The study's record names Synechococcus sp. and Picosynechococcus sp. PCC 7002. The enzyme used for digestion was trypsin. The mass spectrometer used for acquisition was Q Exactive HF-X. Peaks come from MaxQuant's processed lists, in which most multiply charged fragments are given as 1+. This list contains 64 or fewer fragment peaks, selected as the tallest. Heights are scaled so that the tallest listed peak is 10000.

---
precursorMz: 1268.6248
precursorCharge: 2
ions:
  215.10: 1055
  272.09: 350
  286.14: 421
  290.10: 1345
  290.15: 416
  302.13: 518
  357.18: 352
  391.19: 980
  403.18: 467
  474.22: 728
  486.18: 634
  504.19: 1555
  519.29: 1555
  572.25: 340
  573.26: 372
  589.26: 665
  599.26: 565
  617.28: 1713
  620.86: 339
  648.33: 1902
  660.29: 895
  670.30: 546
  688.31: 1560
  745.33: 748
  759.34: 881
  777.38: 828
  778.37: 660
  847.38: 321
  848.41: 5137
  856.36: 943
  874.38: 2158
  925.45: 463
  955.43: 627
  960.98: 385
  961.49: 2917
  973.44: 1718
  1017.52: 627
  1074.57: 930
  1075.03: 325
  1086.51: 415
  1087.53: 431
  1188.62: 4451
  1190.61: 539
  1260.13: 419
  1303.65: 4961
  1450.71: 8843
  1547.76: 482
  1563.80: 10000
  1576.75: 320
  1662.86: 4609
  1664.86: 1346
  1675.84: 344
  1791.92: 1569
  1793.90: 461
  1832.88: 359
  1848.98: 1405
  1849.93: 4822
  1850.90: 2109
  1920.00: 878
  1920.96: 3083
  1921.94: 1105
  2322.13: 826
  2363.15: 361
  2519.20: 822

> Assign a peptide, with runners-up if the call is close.
DVSSDLAGEVLFDNLIAEEKTDR, 99%

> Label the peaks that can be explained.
[(290.15, "y2 +DR"), (391.19, "y3 +T"), (519.29, "y4 +K"), (648.33, "y5 +E"), (848.41, "y7 +AE"), (961.49, "y8 +I"), (1074.57, "y9 +L"), (1188.62, "y10 +N"), (1303.65, "y11 +D"), (1450.71, "y12 +F"), (1563.80, "y13 +L"), (1662.86, "y14 +V"), (1791.92, "y15 +E"), (2322.13, "y21"), (215.10, "b2 +DV"), (302.13, "b3 +S"), (504.19, "b5 +SD"), (617.28, "b6 +L"), (688.31, "b7 +A"), (745.33, "b8 +G"), (874.38, "b9 +E"), (973.44, "b10 +V"), (1086.51, "b11 +L"), (486.18, "b5-H2O"), (599.26, "b6-H2O"), (670.30, "b7-H2O"), (856.36, "b9-H2O"), (955.43, "b10-H2O"), (272.09, "int SSD-H2O"), (286.14, "int GEV"), (290.10, "int SSD"), (357.18, "int DLAG"), (403.18, "int SSDL"), (474.22, "int EKTD")]

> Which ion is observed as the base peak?
It is y13 at m/z 1563.80: the last 13 residues (LFDNLIAEEKTDR), charge 1+.

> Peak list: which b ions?
b2, b3, b5, b6, b7, b8, b9, b10 and b11.

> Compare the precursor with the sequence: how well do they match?
With a calculated m/z of 1268.6243, the error comes to +0.4 ppm.